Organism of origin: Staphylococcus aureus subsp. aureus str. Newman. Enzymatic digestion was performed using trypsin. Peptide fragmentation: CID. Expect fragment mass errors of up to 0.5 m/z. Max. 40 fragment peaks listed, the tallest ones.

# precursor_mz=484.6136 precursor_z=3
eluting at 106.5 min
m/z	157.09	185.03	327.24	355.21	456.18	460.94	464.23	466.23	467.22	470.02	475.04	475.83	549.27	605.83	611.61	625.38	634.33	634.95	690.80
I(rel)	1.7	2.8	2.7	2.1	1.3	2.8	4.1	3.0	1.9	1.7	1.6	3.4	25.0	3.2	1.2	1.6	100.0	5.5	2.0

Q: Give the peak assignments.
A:
475.83 y8(2+)
549.27 y9(2+) +F
605.83 y10(2+) +I
690.80 y12(2+) +LG
460.94 y12(3+)
355.21 b4
327.24 a4
634.33 y11(2+) or b12(2+)

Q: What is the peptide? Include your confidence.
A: ALGIFTVSDHILR(+10)
ID confidence: confident, 99%
Other possibilities: none

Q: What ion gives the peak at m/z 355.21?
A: Ion b4 is the peak at m/z 355.21: the first 4 residues (ALGI), charge 1+.

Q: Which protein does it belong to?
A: Purine nucleoside phosphorylase DeoD-type (deoD, A0A0H3K9T7), residues 199 to 211.

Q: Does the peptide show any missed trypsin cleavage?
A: Count: 0.